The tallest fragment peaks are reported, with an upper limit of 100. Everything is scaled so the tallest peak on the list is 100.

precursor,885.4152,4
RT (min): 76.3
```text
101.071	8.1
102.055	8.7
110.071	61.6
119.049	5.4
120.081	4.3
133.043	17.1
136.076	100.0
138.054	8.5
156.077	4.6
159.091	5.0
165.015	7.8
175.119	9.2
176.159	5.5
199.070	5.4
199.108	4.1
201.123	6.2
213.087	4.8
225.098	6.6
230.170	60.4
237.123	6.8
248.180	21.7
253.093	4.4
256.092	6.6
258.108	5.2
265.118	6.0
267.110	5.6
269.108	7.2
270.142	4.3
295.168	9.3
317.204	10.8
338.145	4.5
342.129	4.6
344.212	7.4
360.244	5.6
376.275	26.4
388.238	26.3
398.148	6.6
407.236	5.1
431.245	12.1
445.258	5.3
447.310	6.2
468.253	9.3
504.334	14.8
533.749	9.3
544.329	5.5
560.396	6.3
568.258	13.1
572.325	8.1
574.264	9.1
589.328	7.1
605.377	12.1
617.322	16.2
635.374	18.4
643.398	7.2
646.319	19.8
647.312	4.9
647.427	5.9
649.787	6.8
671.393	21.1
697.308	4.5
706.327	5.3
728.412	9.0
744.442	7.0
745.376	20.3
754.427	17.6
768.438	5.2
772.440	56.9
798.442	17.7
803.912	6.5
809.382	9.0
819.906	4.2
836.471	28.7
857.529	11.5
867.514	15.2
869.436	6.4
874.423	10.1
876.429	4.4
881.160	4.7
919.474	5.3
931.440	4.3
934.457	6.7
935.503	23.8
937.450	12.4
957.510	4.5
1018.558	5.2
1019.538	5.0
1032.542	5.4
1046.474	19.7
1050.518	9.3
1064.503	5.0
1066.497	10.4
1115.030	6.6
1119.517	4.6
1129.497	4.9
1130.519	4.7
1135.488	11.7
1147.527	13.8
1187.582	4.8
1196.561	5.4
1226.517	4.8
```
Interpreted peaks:
101.071,immonium Q
102.055,immonium E
110.071,immonium H
133.043,immonium C(cam)
136.076,immonium Y
159.091,immonium W
230.170,cleaved tag
338.145,internal-HEA
344.212,b1
376.275,y1
431.245,b2
504.334,y2
589.328,a3
605.377,y3
617.322,b3
745.376,b4
768.438,y4
803.912,y11++
874.423,b5
876.429,y12-H2O++
881.160,parent-NH3++++
931.440,b6
1019.538,y6
1046.474,b7
1064.503,y15++
1115.030,y16++
1119.517,a8
1129.497,b8-H2O
1135.488,b17++
1147.527,b8
1187.582,y17-H2O++
1196.561,y17++
Proposed peptide: [TMT6plex]-NSWQEGDTYTC[Carbamidomethyl]VVM[Dioxidation]HEALHNHYTQK[TMT6plex] 70%
Neutral mass: 3537.632 Da

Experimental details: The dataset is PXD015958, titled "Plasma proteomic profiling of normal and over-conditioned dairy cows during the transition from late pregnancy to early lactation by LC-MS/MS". Sampled organism(s): Bos taurus. Plasma proteins reduced (DTT), alkylated (IAA), acetone-precipitated, trypsin-digested, TMT 10plex labelled with a pooled internal standard (126); nano-LC C18 120 min gradient, Q Exactive Plus, positive mode, DDA Top8, HCD. Sample details: strain: Holstein; material: blood plasma. Proteolysis: trypsin. Mass spectrometer used: Q Exactive Plus.